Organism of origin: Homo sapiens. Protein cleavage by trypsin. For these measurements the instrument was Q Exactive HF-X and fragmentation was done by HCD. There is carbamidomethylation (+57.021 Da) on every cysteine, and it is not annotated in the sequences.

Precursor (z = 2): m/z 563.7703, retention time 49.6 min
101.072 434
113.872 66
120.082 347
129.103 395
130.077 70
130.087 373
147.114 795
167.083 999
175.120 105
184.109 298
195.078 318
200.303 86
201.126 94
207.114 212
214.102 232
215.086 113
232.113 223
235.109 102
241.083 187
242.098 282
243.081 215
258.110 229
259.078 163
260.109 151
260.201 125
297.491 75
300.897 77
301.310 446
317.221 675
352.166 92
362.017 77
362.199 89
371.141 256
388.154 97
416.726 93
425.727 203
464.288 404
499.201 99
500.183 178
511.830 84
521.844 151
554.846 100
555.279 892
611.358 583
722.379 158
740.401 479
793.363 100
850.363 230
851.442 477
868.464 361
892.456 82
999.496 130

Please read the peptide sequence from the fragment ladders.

In neutral form, the 2+ precursor at m/z 563.7703 has a mass of 1125.526 Da.

The y ions, taken from the C-terminus, build up from water plus a proton (19.018):
y1 147.114: +128.096 = K
y2 260.201: +113.087 = L/I
y3 317.221: +57.020 = G
y4 464.288: +147.067 = F
y5 611.358: +147.070 = F
y6 740.401: +129.043 = E
y7 868.464: +128.063 = Q
From the final y ion to the full peptide (MH+): 258.07 = tentatively E + E

Putting the steps together: {258.07}QEFFGLK. This is not a full sequence. L stands for leucine or isoleucine, which have the same mass.

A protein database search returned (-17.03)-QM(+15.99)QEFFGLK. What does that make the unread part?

(-17.03)-QM(+15.99) accounts for the 258.07 gap (calc. 258.067).
The peptide's calculated mass is 1125.516 Da.

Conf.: 0.99
Peaks accounted for: 147.11 = y1; 260.20 = y2; 317.22 = y3; 464.29 = y4; 611.36 = y5; 740.40 = y6; 868.46 = y7; 259.08 = b2; 129.10 = y1-18; 130.09 = y1-17; 851.44 = y7-17; 425.73 = y7-18^2; 195.08 = b2-64; 352.17 = internal FFG; 101.07 = Imm-Q; 120.08 = Imm-F